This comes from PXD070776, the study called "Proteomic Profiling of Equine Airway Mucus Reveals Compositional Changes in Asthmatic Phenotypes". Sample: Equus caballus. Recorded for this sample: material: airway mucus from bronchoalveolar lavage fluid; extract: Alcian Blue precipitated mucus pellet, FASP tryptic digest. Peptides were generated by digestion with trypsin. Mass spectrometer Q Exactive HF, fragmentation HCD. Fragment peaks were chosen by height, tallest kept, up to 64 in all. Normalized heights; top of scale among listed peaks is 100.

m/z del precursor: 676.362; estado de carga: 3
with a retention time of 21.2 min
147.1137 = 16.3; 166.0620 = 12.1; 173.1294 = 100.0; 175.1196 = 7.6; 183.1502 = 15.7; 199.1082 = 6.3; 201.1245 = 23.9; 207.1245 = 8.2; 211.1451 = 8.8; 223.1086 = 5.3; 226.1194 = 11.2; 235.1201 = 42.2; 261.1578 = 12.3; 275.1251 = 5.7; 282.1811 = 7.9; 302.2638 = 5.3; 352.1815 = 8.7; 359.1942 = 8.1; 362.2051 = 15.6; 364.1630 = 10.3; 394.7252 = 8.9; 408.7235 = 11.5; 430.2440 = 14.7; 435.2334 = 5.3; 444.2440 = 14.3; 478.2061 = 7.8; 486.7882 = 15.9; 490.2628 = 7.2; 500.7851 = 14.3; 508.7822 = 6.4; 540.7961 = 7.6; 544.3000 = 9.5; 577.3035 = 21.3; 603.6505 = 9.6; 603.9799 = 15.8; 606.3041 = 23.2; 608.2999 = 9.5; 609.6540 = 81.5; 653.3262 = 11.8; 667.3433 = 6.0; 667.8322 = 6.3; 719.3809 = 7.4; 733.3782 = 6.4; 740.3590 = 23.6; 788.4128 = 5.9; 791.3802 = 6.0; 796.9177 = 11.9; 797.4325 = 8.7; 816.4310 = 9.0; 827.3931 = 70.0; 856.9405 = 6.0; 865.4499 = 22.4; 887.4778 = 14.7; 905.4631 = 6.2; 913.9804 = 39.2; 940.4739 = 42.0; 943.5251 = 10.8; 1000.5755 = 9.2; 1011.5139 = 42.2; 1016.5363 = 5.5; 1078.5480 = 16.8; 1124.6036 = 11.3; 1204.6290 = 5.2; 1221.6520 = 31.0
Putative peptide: SLPHENKPLALSSYQTNK
Reliability: 99%
Modifications: none; Intensity explained: 72%; Backbone bonds with an ion: 14 of 17; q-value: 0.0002
Ions assigned:
m/z 147.1137: y1 +K
m/z 261.1578: y2 +N
m/z 362.2051: y3 +T
m/z 490.2628: y4 +Q
m/z 653.3262: y5 +Y
m/z 740.3590: y6 +S
m/z 827.3931: y7 +S
m/z 940.4739: y8 +L
m/z 1011.5139: y9 +A
m/z 1124.6036: y10 +L
m/z 1221.6520: y11 +P
m/z 796.9177: y14++ +ENK
m/z 865.4499: y15++ +H
m/z 577.3035: y15+++
m/z 913.9804: y16++ +P
m/z 609.6540: y16+++
m/z 201.1245: b2 +SL
m/z 435.2334: b4 +PH
m/z 508.7822: b9++
m/z 544.3000: b10++ +A
m/z 1204.6290: y11-NH3
m/z 856.9405: y15-NH3++
m/z 905.4631: y16-NH3++
m/z 788.4128: b7-H2O
m/z 173.1294: a2
m/z 183.1502: internal-LP-CO
m/z 207.1245: internal-PH-CO
m/z 211.1451: internal-LP
m/z 235.1201: internal-PH
m/z 282.1811: internal-PLA
m/z 359.1942: internal-ALSS
m/z 364.1630: internal-PHE
m/z 478.2061: internal-PHEN
m/z 606.3041: internal-PHENK